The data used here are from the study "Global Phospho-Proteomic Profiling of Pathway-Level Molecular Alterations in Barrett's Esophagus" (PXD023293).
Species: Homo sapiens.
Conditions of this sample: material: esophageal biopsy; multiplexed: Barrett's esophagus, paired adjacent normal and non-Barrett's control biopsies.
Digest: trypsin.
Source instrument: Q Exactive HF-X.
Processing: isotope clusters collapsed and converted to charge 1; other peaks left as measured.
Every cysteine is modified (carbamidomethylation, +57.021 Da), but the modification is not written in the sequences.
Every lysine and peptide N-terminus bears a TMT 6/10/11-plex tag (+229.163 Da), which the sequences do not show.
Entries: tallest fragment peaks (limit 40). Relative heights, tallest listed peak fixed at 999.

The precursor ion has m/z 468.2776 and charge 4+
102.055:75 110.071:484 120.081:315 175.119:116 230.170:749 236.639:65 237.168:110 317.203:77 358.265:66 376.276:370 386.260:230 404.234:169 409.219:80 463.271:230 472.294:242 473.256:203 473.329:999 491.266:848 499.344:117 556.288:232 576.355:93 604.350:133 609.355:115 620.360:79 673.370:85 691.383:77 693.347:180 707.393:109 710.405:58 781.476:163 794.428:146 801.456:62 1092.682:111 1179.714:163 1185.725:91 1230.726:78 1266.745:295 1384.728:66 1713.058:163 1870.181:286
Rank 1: SSSISSFKDPK
Estimated confidence: 0.99
Molecular formula: C75[13C]12H143N16[15N]3O25 | Theoretical neutral mass: 1869.0816 Da | Cleavages seen: 8 of 10 | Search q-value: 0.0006 | Protein's organism: Homo sapiens | Measured neutral mass: 1869.081 Da | Order taken from the database: F7-D9
Explained peaks: 473.329 [y2], 491.266 [b3], 230.170 [tag ion], 376.276 [y1], 120.081 [immonium F], 1266.745 [y7], 463.271 [a3], 473.256 [b3-18], 404.234 [b2], 1179.714 [y6], 604.350 [b4], 1092.682 [y5], 237.168 [y2^2+], 707.393 [internal-SFKD], 576.355 [a4], 673.370 [b5-18], 620.360 [internal-FKD], 317.203 [b1], 691.383 [b5], 358.265 [y1-18]